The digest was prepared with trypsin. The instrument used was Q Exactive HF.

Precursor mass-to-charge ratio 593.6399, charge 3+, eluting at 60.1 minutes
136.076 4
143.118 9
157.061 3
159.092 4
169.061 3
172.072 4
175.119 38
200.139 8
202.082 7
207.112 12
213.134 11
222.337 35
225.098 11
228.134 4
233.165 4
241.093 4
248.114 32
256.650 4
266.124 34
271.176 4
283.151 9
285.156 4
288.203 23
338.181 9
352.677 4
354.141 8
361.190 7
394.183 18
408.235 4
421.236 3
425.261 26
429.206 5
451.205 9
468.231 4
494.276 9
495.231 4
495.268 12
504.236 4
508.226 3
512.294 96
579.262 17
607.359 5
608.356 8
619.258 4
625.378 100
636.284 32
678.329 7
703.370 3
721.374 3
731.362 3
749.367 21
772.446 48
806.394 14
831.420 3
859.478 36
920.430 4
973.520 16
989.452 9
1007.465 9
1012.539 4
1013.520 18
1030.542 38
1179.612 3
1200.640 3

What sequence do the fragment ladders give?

The precursor at m/z 593.6399, charge 3+, has a neutral mass of 1777.898 Da.

y ladder, starting at 19.018 for water plus a proton, read from the C-terminus:
y1 175.119: +156.101 = R
y2 288.203: +113.084 = L/I
y3 425.261: +137.058 = H
y4 512.294: +87.033 = S
y5 625.378: +113.084 = L/I
y6 772.446: +147.068 = F
y7 859.478: +87.032 = S
y8 973.520: +114.042 = N
y9 1030.542: +57.022 = G
y11 1200.640: +170.098 = maybe A + V, or G + L/I; order not shown
Between the last y ion and the whole peptide (MH+): 578.27 = an unread stretch

b series, N-terminal end first, starting from the mass of a proton (1.007):
b(n) 266.124: +265.117 = maybe H + Q; order not shown
b(n) 394.183: +128.059 = Q
b(n) 451.205: +57.022 = G
b(n) 579.262: +128.057 = Q
b(n) 636.284: +57.022 = G
b(n) 749.367: +113.083 = L/I
b(n) 806.394: +57.027 = G
b(n) 920.430: +114.036 = N
b(n) 1007.465: +87.035 = S

From these steps alone: {265.117}QGQGLGNSFLSHLR. I and L are not distinguished.

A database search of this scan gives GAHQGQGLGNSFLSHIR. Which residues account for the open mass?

- GAH: calculated 265.117, observed 265.117
Peptide mass: 1777.897 Da (calculated).

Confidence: 99%
Peak annotations:
mz,ion
172.07,GN internal
175.12,y(1)
202.08,NS internal
213.13,y(3)++
225.10,SH internal
228.13,GLG internal
248.11,b(3)-H2O
256.65,y(4)++
266.12,b(3)
271.18,y(2)-NH3
285.16,LGN internal
288.20,y(2)
338.18,LSH internal
394.18,b(4)
408.24,y(3)-NH3
421.24,y(7)-H2O++
425.26,y(3)
451.21,b(5)
495.23,b(11)-H2O++
495.27,y(4)-NH3
504.24,b(11)++
512.29,y(4)
579.26,b(6)
608.36,y(5)-NH3
619.26,b(7)-NH3
625.38,y(5)
636.28,b(7)
721.37,a(8)
731.36,b(8)-H2O
749.37,b(8)
772.45,y(6)
806.39,b(9)
859.48,y(7)
920.43,b(10)
973.52,y(8)
989.45,b(11)-H2O
1007.47,b(11)
1012.54,y(9)-H2O
1013.52,y(9)-NH3
1030.54,y(9)
1200.64,y(11)